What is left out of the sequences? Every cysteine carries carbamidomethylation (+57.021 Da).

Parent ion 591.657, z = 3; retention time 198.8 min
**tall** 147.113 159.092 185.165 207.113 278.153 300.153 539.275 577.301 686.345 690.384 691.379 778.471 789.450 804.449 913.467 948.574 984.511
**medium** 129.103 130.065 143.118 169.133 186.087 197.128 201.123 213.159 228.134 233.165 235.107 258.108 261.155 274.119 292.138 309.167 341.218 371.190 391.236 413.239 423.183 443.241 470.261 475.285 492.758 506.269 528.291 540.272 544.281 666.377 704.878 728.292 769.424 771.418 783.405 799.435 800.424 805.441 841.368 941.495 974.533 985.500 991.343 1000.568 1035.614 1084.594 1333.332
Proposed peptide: (carb)-KHMVFLGGAVLADIMK [99%]
Modified residues: carbamylation on the N-terminus
Monoisotopic mass: 1771.9477 Da
Protein match: Actin-related protein 2 (ACTR2, P61160)
Residues: 351-366
Organism: Homo sapiens
What each peak is: {"y1-H2O": 129.103, "y1": 147.113, "internal-VL-CO": 185.165, "internal-GGA": 186.087, "internal-VL": 213.159, "internal-LGG": 228.134, "y2": 278.153, "b2-NH3": 292.138, "internal-LAD": 300.153, "b2": 309.167, "internal-GAVL": 341.218, "y3": 391.236, "internal-LADI": 413.239, "b3-NH3": 423.183, "b9²⁺": 492.758, "y4": 506.269, "b4": 539.275, "y5": 577.301, "b5": 686.345, "y6": 690.384, "y7": 789.450, "b6": 799.435, "b8": 913.467, "y10": 974.533, "b9": 984.511}

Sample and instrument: The material is from Homo sapiens. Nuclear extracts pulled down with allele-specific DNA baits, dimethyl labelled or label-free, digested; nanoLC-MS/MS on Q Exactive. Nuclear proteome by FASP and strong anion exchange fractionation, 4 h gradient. Recorded for this sample: strain: LoVo. Proteins were digested with trypsin. Fragmentation mode: HCD.